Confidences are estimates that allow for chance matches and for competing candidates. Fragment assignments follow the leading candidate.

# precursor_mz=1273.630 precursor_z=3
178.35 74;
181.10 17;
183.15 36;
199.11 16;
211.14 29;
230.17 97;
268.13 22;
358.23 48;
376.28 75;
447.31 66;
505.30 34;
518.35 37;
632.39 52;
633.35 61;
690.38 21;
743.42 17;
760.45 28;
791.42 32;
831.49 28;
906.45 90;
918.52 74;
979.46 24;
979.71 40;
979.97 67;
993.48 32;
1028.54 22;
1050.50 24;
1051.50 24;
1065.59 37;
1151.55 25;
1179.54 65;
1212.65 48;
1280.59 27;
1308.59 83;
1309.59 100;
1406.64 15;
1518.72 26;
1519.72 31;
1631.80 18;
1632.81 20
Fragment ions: y1 = 376.28, y2 = 447.31, y3 = 518.35, y4 = 632.39, y5 = 760.45, y6 = 831.49, y7 = 918.52, y8 = 1065.59, y9 = 1212.65, b1 = 358.23, b2 = 505.30, b3 = 633.35, b4 = 690.38, b5 = 791.42, b6 = 906.45, b7 = 993.48, b8 = 1050.50, b9 = 1179.54, b10 = 1308.59, b12 = 1518.72, b13 = 1631.80, y5-NH3 = 743.42, a9 = 1151.55, a10 = 1280.59, int. PT-H2O = 181.10, int. PL-CO = 183.15, int. PT = 199.11, int. PL = 211.14, tag ion = 230.17, b8 iso1 = 1051.50, b10 iso1 = 1309.59, b12 iso1 = 1519.72, b13 iso1 = 1632.81
Shortlist:
  [+229.1629]-QFQGTDSGEEPLLPTSESFGGNVFFSAQNAAK[+229.1629] (prob. 0.99)
Chemical formula: C164[13C]8H258N40[15N]2O56
Share of listed intensity explained: 84%
Taxon: Homo sapiens
Stretches of unproven order: P11-L12, P14-V23

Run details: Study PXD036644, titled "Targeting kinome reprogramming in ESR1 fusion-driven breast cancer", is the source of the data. The study's record names Homo sapiens and Mus musculus. The sample was digested using trypsin. Acquisition details: instrument LTQ Orbitrap, fragmentation HCD.